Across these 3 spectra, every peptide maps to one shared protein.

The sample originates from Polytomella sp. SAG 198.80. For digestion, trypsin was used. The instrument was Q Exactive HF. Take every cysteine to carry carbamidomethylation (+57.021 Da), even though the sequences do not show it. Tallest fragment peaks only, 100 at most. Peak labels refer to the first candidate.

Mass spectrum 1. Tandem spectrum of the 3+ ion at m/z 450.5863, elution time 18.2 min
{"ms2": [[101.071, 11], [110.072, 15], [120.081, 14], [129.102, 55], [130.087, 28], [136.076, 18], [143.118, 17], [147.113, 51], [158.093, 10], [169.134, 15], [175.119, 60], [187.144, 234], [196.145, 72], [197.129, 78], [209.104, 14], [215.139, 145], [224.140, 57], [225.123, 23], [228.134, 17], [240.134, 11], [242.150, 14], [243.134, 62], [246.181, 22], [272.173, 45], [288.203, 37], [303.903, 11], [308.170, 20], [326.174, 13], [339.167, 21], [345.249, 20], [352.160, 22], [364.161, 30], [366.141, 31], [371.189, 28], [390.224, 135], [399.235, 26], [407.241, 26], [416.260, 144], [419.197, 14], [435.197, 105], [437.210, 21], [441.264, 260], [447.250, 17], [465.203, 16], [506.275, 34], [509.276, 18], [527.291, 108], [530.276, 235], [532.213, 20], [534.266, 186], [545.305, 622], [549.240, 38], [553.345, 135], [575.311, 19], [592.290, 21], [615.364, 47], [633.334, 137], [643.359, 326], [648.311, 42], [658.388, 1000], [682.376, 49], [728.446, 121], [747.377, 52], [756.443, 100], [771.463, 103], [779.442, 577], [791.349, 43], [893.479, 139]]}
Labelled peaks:
y1 +K 147.113
y2 +V 246.181
y3 +V 345.249
y5 +HA 553.345
y7 +PE 779.442
y7 2+ 390.224
y8 +N 893.479
y8 2+ 447.250
b2 +TL 215.139
y1-H2O 129.102
y1-NH3 130.087
b2-H2O 197.129
b3-H2O 326.174
a2 187.144
int(HAV) 308.170
int(PEH) 364.161
int(HAVV) 407.241
int(PEHA) 435.197
int(PEHAV) 534.266
int(PEHAVV) 633.334
imm H 110.072
Best match: TLELNPEHAVVK [99%]

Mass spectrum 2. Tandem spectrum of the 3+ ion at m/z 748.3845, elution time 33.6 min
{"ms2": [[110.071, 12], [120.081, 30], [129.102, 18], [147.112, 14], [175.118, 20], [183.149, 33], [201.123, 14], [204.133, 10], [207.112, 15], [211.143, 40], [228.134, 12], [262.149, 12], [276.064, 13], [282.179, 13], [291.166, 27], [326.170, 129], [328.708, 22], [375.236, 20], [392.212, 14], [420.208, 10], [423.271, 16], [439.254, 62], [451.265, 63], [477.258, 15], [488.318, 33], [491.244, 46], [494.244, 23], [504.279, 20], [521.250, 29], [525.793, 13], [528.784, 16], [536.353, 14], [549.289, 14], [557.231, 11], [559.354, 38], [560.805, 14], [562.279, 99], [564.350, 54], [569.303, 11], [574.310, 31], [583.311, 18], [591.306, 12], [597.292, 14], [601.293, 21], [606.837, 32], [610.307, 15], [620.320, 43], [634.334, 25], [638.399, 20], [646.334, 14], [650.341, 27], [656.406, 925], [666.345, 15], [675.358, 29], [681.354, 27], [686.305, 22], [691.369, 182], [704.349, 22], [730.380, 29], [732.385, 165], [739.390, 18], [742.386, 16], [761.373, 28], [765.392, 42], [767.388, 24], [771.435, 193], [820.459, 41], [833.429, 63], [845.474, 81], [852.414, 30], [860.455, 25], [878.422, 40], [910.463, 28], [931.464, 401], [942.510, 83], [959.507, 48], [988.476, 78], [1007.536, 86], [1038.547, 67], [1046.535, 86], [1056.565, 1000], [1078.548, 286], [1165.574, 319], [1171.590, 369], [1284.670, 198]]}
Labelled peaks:
y1 +R 175.118
y2 +S 262.149
y3 +I 375.236
y4 +L 488.318
y5 +A 559.354
y6 +P 656.406
y6 2+ 328.708
y7 +D 771.435
y8 +C 931.464
y10 +SF 1165.574
b2 +IS 201.123
b4 +LH 451.265
b5 +L 564.350
b9 2+ 504.279
b11 2+ +AS 583.311
b16 2+ 878.422
y6-H2O 638.399
b11-H2O 2+ 574.310
a4 423.271
a5 536.353
precursor-H2O 3+ 742.386
int(CD) 276.064
int(PAL) 282.179
imm H 110.071
imm F 120.081
Best match: ISLHLKEDAASFCDPALISR [99%]

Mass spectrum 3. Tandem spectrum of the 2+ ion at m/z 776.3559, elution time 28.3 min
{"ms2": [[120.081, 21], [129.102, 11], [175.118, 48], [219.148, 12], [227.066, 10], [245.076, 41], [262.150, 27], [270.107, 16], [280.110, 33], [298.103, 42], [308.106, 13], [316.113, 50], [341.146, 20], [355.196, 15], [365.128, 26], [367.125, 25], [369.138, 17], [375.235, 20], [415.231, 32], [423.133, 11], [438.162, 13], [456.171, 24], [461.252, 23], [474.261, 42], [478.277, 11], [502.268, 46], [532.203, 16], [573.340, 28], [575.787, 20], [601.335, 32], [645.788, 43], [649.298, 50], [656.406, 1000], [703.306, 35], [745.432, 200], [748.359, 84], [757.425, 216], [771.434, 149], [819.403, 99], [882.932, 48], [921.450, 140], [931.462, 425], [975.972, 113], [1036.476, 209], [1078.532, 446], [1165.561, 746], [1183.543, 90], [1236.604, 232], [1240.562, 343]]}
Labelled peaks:
y1 +R 175.118
y2 +S 262.150
y3 +I 375.235
y6 +PAL 656.406
y7 +D 771.434
y8 +C 931.462
y9 +F 1078.532
y10 +S 1165.561
y11 +A 1236.604
b2 +ED 245.076
b3 +A 316.113
b2-H2O 227.066
b3-H2O 298.103
b4-H2O 369.138
b5-H2O 456.171
int(FC-CO) 280.110
int(FC) 308.106
int(FCD) 423.133
imm F 120.081
Best match: EDAASFCDPALISR [99%]

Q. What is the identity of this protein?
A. Heat shock protein 90 (PPAR00522_LOCUS21961, A0A7S0YTP6, Polytomella parva).

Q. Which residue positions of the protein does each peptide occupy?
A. ISLHLKEDAASFCDPALISR (91-110), EDAASFCDPALISR (97-110), TLELNPEHAVVK (539-550).

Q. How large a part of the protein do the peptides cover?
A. 5% coverage, from 32 of 613 residues.